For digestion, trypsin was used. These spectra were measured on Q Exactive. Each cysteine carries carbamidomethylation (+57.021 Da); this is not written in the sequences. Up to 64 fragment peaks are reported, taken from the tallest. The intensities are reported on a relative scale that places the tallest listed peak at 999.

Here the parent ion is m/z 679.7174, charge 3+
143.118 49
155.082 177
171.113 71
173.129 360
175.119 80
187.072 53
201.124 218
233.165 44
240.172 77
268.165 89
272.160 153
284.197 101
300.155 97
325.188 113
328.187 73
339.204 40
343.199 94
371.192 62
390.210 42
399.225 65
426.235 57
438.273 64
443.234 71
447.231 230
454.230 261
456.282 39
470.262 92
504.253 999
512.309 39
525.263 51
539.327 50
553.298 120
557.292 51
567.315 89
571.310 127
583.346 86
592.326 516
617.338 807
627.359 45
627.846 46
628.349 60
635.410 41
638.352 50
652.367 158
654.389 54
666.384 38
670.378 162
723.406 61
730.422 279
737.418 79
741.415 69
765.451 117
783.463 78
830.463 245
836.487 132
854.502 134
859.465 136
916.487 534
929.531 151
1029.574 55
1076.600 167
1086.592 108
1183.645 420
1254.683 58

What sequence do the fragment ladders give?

The precursor sits at m/z 679.7174 with charge 3+, so the neutral mass is 2036.130 Da.

y series | from C-terminus | start H2O + H+ (19.018):
y1 175.119: +156.101 = R
y3 390.210: +215.091 = a gap that fits N + T, or Q + S (order open)
y4 447.231: +57.021 = G
y5 504.253: +57.022 = G
y6 617.338: +113.085 = L/I
y7 730.422: +113.084 = L/I
y8 859.465: +129.043 = E
y9 916.487: +57.022 = G
y10 1029.574: +113.087 = L/I
y11 1086.592: +57.018 = G
y12 1183.645: +97.053 = P
y13 1254.683: +71.038 = A
Last y ion to MH+: 782.45 = a stretch of undetermined residues

Starting from a proton (1.007), the b series reads from the N-terminus:
b2 201.124: +200.117 = a gap that fits L/I + S, or T + V (order open)
b3 272.160: +71.036 = A
b4 343.199: +71.039 = A
b5 456.282: +113.083 = L/I
b6 571.310: +115.028 = D
b7 670.378: +99.068 = V
b8 783.463: +113.085 = L/I
b9 854.502: +71.039 = A

Putting the steps together: [200.117 Da]AALDVLAPGLGELLGG[215.091 Da]R. This is not a full sequence. L is written for L/I.

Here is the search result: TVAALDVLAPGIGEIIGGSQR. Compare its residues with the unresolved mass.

200.117 = TV (calculated 200.116)
215.091 = SQ (calculated 215.091)
The peptide's calculated mass is 2036.127 Da.

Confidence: confident
Interpreted peaks:
  155.082 PG internal
  173.129 a2
  175.119 y1
  187.072 GE internal
  201.124 b2
  268.165 PGI internal
  272.160 b3
  300.155 ALD internal
  325.188 b4-18
  328.187 LDV internal
  339.204 LAPG internal
  343.199 b4
  371.192 AALD internal
  390.210 y3
  399.225 ALDV internal
  438.273 b5-18
  447.231 y4
  454.230 PGIGE internal
  456.282 b5
  504.253 y5
  553.298 b6-18
  567.315 PGIGEI internal
  571.310 b6
  592.326 y12^2
  617.338 y6
  627.846 y13^2
  628.349 y13^2 M+1
  652.367 b7-18
  670.378 b7
  730.422 y7
  765.451 b8-18
  783.463 b8
  836.487 b9-18
  854.502 b9
  859.465 y8
  916.487 y9
  1029.574 y10
  1086.592 y11
  1183.645 y12
  1254.683 y13
Likely also present: GLIFVGLDIIGDK/2 at m/z 680.40, with b2 171.113, b3 284.197, y8 830.463, y9 929.531, y10 1076.600